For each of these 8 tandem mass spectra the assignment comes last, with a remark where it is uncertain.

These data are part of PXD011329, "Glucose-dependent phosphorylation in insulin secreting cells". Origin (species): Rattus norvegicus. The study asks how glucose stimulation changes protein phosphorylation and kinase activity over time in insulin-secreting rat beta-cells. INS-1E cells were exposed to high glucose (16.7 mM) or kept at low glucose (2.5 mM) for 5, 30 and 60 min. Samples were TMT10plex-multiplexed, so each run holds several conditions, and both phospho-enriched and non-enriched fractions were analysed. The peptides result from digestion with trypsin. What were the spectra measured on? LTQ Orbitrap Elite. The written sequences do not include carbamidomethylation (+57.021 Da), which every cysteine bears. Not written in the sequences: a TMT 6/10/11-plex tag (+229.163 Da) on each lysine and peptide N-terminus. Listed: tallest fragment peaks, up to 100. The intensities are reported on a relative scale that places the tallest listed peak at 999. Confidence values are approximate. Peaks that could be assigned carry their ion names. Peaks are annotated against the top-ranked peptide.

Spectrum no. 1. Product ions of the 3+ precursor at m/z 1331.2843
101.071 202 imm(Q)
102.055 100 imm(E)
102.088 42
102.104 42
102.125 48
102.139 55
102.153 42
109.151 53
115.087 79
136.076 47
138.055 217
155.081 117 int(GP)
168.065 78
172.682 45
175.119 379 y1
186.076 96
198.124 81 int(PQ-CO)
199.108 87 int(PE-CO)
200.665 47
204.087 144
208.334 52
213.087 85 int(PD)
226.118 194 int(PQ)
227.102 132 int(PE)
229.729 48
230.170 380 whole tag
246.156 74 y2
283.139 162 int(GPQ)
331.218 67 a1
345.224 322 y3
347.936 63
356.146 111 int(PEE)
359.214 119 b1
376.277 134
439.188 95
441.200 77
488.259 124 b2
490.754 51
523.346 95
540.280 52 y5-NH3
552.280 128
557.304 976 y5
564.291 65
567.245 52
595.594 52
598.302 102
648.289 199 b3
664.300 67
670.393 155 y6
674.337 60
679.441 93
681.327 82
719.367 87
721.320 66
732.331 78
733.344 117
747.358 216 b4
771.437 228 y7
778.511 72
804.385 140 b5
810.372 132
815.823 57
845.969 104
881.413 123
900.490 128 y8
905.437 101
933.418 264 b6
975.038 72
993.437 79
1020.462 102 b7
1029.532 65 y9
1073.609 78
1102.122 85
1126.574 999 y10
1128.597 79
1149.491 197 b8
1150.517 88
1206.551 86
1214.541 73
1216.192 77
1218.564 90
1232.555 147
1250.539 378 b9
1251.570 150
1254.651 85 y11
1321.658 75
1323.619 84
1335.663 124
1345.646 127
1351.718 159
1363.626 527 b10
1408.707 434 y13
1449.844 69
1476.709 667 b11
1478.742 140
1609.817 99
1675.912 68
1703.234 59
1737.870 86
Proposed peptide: EECVGESETLLPQS[Phospho]GSLEEAEGPQPEETIPDVAR (prob. 50%); EECVGESETLLPQSGS[Phospho]LEEAEGPQPEETIPDVAR (prob. 50%)

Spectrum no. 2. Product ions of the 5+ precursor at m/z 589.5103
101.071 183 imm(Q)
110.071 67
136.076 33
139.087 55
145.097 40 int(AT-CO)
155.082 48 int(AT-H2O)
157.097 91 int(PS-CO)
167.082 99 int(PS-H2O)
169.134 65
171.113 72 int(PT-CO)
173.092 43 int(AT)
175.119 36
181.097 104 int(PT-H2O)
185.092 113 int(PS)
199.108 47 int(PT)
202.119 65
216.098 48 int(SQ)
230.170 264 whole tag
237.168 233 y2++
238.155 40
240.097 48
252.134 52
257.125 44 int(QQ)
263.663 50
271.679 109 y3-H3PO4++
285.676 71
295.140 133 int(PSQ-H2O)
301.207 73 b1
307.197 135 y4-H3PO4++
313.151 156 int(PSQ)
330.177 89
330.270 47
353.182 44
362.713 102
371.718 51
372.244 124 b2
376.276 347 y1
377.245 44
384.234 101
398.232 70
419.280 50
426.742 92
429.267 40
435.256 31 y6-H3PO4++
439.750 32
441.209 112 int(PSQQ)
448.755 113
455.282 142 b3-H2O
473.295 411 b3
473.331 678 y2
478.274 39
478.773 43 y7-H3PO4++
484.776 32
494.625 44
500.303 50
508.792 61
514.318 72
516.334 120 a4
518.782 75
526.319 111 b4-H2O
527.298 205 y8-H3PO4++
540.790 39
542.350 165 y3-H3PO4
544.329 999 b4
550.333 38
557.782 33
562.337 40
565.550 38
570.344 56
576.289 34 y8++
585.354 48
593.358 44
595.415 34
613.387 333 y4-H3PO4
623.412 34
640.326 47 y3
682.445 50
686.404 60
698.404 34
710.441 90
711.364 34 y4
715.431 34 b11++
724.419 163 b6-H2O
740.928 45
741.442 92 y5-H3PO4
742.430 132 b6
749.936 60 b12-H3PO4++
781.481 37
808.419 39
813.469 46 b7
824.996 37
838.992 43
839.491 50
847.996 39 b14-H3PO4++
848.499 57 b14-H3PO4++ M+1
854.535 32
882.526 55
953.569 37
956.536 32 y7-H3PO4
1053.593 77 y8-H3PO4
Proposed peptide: AATAPTATASKS[Phospho]PVPSQQAS[Phospho]PK (prob. 55%); AATAPTAT[Phospho]ASKSPVPSQQAS[Phospho]PK (prob. 35%); AATAPTATAS[Phospho]KSPVPSQQAS[Phospho]PK (prob. 10%)

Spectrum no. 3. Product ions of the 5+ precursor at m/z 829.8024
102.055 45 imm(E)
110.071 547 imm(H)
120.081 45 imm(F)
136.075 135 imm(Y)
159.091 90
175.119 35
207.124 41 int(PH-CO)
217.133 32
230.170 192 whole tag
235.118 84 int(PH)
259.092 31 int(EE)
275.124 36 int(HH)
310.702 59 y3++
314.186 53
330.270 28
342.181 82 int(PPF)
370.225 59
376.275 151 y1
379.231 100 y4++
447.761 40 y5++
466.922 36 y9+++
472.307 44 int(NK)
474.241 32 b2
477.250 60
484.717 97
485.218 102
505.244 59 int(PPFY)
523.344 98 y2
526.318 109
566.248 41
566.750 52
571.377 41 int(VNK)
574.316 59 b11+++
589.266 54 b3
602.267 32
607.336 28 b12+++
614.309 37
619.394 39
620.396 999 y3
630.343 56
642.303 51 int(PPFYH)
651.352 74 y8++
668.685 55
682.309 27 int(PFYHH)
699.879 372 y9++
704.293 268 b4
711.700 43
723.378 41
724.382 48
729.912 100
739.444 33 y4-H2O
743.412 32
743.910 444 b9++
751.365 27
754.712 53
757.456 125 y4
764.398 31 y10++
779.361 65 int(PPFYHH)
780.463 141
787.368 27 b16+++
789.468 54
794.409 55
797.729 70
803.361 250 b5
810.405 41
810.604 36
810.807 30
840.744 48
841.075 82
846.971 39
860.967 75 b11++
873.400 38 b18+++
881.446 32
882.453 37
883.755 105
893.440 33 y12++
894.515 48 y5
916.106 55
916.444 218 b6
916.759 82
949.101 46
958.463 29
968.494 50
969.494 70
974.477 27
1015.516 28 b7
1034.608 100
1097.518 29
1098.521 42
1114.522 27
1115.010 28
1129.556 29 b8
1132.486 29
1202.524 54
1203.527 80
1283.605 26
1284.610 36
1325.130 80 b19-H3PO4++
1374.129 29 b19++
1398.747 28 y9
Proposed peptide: EDDDVIVNKPHVS[Phospho]DEEEEEPPFYHHPFK (prob. 99%)
Modified residues: phosphorylation on S13
Formula: C175[13C]12H274N40[15N]3O61P
Order not shown by the fragments: E1-D2, P10-H11, S13-E16, P21-Y23

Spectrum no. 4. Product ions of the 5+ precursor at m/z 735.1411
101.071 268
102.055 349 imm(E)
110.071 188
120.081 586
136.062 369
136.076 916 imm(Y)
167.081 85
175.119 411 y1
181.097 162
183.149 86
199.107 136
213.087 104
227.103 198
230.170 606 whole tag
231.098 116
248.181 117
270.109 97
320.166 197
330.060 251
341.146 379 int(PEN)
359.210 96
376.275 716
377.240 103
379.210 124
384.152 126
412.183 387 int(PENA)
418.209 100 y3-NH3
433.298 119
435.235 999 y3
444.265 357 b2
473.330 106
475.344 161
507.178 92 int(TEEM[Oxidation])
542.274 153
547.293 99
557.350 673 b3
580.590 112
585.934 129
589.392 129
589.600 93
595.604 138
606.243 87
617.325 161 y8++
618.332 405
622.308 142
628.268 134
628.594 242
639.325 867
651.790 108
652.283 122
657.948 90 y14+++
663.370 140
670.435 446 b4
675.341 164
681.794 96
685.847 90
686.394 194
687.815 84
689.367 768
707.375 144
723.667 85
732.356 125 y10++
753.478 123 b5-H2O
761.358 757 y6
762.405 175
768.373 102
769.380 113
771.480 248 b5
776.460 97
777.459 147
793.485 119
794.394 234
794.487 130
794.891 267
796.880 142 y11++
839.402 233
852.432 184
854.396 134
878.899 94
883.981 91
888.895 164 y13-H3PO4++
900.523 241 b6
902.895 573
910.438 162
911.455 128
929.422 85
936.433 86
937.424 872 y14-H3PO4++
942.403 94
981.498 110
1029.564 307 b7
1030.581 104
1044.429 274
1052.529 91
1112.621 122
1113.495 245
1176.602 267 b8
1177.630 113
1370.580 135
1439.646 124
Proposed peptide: VDIITEEM[Oxidation]PENALPS[Phospho]DEDDKDPNDPYR (prob. 99%)
Modified residues: oxidation on M8 and phosphorylation on S15
Formula: C147[13C]8H242N35[15N]2O61PS
Order not shown by the fragments: V1-D2, P9-L13, P14-D16, K20-D21, P22-D24, P25-Y26

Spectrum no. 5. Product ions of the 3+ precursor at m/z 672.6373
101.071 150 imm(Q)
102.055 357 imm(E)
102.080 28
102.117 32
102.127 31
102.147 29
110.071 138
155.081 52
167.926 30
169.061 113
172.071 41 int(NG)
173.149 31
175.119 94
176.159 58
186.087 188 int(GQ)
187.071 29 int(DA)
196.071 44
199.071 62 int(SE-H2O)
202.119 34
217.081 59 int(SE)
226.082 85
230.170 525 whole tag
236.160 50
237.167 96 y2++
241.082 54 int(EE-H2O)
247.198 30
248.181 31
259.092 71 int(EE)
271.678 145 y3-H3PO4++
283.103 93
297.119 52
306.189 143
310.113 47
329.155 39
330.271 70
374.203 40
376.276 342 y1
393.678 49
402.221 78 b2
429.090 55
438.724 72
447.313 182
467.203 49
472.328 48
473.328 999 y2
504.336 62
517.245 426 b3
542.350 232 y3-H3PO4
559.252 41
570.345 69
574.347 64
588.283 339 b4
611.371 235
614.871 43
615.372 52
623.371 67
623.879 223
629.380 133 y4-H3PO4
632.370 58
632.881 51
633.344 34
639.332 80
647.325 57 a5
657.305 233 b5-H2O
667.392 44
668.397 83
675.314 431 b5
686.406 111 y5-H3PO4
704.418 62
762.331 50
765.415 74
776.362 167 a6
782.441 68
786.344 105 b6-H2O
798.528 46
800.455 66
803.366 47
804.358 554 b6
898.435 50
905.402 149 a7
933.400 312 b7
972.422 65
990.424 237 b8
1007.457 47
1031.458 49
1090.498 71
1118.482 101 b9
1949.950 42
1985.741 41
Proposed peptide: GDDASEEGQNGSS[Phospho]PK (prob. 99%)
Modified residues: phosphorylation on S13
Formula: C72[13C]8H129N20[15N]2O36P
Order not shown by the fragments: G1-D2, N10-S13

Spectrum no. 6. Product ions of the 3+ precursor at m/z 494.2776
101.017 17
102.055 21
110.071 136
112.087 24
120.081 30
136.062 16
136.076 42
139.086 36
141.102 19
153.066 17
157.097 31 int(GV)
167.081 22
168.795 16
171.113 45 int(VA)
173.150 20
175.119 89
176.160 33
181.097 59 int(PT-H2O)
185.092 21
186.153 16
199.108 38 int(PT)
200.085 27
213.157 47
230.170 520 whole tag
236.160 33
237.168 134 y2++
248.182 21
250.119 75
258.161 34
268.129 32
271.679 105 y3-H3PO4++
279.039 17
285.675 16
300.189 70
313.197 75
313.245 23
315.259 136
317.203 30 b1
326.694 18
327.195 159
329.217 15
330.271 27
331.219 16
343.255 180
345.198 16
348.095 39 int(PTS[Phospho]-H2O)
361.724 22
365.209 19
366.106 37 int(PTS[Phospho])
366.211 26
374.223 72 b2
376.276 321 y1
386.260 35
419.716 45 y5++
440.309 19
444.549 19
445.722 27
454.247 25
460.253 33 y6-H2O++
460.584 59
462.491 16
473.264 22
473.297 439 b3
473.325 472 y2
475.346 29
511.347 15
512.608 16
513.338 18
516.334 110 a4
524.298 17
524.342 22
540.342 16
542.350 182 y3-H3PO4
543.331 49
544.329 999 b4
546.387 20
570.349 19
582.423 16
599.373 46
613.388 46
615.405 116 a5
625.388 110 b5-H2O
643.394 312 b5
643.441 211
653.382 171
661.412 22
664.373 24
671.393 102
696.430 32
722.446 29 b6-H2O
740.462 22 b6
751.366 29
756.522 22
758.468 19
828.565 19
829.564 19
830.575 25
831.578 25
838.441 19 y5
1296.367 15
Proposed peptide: SGVAVPTS[Phospho]PK (prob. 98%)
Modified residues: phosphorylation on S8
Formula: C57[13C]8H112N13[15N]2O21P
Order not shown by the fragments: T7-S8

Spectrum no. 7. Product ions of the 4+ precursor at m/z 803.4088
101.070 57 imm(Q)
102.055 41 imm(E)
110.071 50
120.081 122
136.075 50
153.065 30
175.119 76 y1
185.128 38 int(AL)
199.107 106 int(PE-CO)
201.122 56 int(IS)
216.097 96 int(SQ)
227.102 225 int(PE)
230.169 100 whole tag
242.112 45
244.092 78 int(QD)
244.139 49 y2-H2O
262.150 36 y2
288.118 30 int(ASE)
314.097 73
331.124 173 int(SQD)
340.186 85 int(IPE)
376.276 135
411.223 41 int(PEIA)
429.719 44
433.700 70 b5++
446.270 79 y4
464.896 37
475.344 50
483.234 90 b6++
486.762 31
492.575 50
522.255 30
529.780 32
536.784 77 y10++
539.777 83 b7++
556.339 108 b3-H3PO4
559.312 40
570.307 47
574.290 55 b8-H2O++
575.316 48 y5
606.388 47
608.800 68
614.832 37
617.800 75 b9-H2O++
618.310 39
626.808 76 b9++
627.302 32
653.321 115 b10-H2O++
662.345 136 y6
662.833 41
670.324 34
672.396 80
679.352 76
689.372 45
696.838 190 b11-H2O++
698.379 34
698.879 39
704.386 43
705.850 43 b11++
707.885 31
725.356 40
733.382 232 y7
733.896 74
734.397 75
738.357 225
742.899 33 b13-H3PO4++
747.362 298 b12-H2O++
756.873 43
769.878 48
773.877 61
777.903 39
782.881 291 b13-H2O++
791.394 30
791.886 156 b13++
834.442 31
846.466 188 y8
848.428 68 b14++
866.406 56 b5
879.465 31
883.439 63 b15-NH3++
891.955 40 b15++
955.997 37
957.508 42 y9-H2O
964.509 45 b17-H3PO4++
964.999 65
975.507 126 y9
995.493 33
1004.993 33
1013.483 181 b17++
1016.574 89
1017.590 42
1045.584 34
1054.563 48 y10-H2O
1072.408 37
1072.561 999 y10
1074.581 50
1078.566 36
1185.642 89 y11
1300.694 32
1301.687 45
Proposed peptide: TRS[Phospho]PDVISSASTALSQDIPEIASEALSR (prob. 90%); T[Phospho]RSPDVISSASTALSQDIPEIASEALSR (prob. 5%)
Modified residues: phosphorylation on S3
Formula: C129[13C]4H226N36[15N]O52P
Order not shown by the fragments: T1-D5, A10-S11, T12-A13, Q16-D17, A25-L26

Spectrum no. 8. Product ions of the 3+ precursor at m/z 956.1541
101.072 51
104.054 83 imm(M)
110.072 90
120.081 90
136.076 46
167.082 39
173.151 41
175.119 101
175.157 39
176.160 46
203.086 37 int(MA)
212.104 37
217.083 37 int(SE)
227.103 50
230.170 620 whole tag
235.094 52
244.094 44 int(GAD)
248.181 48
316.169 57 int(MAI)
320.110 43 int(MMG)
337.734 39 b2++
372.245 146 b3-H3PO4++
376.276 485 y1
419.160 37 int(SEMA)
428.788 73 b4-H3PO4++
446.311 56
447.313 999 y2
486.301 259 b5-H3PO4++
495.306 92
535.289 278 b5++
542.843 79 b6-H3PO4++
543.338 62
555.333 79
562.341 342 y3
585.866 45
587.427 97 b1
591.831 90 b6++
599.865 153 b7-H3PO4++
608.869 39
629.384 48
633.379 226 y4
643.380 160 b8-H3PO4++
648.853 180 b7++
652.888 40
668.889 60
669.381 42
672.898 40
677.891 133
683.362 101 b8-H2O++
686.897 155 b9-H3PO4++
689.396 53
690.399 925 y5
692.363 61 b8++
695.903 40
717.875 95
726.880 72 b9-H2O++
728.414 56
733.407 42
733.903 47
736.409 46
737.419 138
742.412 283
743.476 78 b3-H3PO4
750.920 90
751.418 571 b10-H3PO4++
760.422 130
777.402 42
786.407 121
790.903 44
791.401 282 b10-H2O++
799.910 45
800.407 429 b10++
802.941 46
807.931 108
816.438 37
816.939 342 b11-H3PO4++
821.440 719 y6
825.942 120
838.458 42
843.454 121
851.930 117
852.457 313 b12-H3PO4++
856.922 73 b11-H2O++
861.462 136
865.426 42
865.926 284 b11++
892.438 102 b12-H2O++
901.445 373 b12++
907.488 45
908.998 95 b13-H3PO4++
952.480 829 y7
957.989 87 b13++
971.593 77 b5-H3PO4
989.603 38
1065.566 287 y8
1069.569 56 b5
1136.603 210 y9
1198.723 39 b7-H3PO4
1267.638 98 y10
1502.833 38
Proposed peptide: KSS[Phospho]LDLNSSEMAIMMGADAK (prob. 85%); KS[Phospho]SLDLNSSEMAIMMGADAK (prob. 15%)
Modified residues: phosphorylation on S3
Formula: C109[13C]12H208N26[15N]3O41PS3
Order not shown by the fragments: S3-D5, S9-E10